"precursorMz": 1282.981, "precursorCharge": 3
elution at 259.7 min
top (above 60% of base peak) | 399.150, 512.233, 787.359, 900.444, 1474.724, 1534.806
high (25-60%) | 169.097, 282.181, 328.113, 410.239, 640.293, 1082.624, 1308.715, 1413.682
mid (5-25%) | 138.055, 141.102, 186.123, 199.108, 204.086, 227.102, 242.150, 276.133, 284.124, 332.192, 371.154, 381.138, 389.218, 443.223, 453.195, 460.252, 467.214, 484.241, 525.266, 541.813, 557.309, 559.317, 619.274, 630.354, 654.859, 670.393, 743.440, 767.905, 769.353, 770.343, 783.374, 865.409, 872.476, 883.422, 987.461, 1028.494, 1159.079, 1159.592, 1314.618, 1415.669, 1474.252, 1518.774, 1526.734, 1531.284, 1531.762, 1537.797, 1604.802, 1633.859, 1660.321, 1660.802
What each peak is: 141.102 internal PA-CO; 169.097 internal PA; 199.108 internal PE-CO; 227.102 internal PE; 242.150 internal LQ; 276.133 internal QF; 282.181 internal PAL; 284.124 internal DPA; 328.113 b(3); 332.192 y(3); 371.154 a(4); 381.138 b(4)-H2O; 389.218 internal LQF; 399.150 b(4); 410.239 internal PALQ; 443.223 y(4)-NH3; 453.195 internal PEPE; 460.252 y(4); 484.241 a(5); 512.233 b(5); 541.813 y(10)^2; 557.309 internal PALQF; 559.317 y(5); 630.354 y(6); 640.293 b(6); 654.859 y(12)^2; 670.393 internal PALQFL; 743.440 y(7); 767.905 y(14)^2; 769.353 b(7)-H2O; 787.359 b(7); 872.476 y(8); 883.422 b(8)-NH3; 900.444 b(8); 1082.624 y(10); 1308.715 y(12); 1474.252 y(27)^2; 1534.806 y(14)
ID: DDPALQFLPSELGFPHYSAQVPEPEPLELAVQNAK
Estimated confidence: almost certain, 99%
PTMs: none; Molecular formula: C176H264N42O55; Calculated monoisotopic mass: 3845.9152 Da; Intensity explained: 75%; Cleavages seen: 15 of 34; From protein: Radial spoke head protein 6 homolog A (RSPH6A, Q9H0K4); Position in protein: 169-203; Neutral mass: 3845.921 Da

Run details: The origin of the sample is Homo sapiens. Protease for the digest: trypsin. Precursors were fragmented using HCD.